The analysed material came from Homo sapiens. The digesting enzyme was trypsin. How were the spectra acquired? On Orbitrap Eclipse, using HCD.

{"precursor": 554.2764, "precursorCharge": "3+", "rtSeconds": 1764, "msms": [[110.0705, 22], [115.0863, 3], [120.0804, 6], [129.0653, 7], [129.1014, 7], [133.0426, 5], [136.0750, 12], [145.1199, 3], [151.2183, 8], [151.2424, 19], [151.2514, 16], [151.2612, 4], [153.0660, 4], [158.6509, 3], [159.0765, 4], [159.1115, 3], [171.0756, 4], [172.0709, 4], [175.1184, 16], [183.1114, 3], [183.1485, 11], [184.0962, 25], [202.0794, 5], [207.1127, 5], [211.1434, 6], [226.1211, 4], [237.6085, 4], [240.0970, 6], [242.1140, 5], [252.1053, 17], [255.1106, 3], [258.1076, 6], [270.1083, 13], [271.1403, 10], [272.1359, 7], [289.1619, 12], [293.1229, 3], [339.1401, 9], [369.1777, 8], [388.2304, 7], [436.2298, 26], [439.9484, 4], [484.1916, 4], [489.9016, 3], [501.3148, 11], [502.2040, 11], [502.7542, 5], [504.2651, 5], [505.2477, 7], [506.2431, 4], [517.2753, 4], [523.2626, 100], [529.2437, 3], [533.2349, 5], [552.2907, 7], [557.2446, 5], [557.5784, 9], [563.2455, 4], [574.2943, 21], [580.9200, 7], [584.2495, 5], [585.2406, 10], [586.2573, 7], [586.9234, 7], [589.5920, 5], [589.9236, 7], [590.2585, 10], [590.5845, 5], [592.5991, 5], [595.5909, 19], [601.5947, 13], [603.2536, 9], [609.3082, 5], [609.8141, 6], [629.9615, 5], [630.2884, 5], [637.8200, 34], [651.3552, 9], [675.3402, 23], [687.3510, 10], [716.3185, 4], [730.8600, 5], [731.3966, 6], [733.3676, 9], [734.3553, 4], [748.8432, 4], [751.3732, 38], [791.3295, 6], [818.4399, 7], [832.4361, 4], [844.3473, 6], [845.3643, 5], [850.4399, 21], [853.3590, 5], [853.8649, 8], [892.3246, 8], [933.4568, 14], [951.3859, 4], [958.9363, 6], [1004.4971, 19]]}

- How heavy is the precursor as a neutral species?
  1659.807 Da, obtained as 3 × (m/z − 1.00728).

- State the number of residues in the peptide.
  Length: 16 residues.

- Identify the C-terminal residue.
  Arginine, R.

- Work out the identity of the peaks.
  175.1184	y_1 +R
501.3148	y_4 +PTK
731.3966	y_6 +TE
818.4399	y_7 +S
933.4568	y_8 +D
1004.4971	y_9 +A
502.7542	y_9++
552.2907	y_10++ +V
609.3082	y_11++ +N
637.8200	y_12++ +G
687.3510	y_13++ +V
730.8600	y_14++ +S
270.1083	b_3-H2O
369.1777	b_4-H2O
609.8141	y_11++ isotope

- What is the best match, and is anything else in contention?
  [Acetyl]-ASSVGNVADSTEPTKR [99%]

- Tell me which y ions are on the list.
  y1, y4, y6, y7, y8, y9, y10, y11, y12, y13 and y14.